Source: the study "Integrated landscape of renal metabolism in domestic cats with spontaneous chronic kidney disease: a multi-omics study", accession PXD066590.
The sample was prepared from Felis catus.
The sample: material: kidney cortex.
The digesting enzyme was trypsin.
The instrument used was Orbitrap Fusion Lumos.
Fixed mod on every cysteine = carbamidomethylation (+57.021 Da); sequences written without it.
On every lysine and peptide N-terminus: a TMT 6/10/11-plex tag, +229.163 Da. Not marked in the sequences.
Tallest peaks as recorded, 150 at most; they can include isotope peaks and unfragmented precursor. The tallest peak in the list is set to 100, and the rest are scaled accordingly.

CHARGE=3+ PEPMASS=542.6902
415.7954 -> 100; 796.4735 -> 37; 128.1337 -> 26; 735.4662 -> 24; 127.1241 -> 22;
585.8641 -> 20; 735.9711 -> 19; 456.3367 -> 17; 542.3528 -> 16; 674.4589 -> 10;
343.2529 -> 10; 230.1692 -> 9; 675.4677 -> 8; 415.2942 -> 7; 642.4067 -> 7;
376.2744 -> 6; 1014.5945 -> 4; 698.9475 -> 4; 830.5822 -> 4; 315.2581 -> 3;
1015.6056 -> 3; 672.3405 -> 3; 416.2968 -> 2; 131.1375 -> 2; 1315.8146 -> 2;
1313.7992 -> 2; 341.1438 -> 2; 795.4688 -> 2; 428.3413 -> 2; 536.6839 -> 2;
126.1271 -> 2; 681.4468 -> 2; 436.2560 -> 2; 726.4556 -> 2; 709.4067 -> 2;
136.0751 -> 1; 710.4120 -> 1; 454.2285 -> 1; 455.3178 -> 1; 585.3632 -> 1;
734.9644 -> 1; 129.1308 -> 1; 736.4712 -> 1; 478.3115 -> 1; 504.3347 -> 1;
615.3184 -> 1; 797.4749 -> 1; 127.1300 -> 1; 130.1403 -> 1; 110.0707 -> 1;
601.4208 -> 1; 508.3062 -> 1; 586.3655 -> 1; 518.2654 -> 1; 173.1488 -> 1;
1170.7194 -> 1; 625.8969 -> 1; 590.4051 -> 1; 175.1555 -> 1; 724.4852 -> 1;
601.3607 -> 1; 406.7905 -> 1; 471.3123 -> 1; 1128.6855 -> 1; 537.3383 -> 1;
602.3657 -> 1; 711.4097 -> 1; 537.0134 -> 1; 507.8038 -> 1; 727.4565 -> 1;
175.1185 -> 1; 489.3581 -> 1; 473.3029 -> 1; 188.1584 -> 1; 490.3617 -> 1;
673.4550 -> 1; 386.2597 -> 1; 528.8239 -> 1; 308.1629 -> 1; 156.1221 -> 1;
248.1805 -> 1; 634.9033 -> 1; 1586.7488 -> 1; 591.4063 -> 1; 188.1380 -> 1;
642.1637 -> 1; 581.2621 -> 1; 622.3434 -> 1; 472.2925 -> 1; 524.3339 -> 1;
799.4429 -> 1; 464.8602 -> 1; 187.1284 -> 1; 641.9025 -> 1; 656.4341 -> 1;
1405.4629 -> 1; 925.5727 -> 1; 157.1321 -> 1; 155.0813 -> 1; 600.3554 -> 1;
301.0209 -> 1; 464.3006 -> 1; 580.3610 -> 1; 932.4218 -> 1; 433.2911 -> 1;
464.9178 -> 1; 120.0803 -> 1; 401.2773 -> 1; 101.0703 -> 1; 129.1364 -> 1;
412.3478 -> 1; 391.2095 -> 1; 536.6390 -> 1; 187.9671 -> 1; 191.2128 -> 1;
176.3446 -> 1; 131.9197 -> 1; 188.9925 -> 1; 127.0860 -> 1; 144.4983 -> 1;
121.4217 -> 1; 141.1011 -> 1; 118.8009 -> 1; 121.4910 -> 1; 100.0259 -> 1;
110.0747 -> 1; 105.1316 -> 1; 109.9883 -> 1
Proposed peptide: LLPQDPKK [0.99]
Mods: only the fixed ones
Chemical formula: C67[13C]12H135N14[15N]3O18
Protein: maleylacetoacetate isomerase (GSTZ1, A0ABI7ZPM4)
Species: Felis catus
Neutral mass: 1625.049 Da
Order taken from the database: P6-K7
Ions assigned: 376.2744 y1, 830.5822 y3, 415.7954 y3²⁺, 537.3383 y5²⁺, 1170.7194 y6, 585.8641 y6²⁺, 642.4067 y7²⁺, 343.2529 b1, 456.3367 b2, 681.4468 b4, 796.4735 b5, 625.8969 b7²⁺, 464.3006 y4-H2O²⁺, 528.8239 y5-NH3²⁺, 315.2581 a1, 428.3413 a2, 536.6839 parent-H2O³⁺, 341.1438 int. PQD, 454.2285 int. LPQD, 455.3178 int. PK, 101.0703 Imm-Q, 230.1692 whole tag, 126.1271 tag reporter, 127.1241 tag reporter, 127.1300 tag reporter, 128.1337 tag reporter, 129.1308 tag reporter, 129.1364 tag reporter, 130.1403 tag reporter, 131.1375 tag reporter, 416.2968 y3²⁺ 13C, 537.0134 parent-H2O³⁺ 13C, 586.3655 y6²⁺ 13C, 797.4749 b5 13C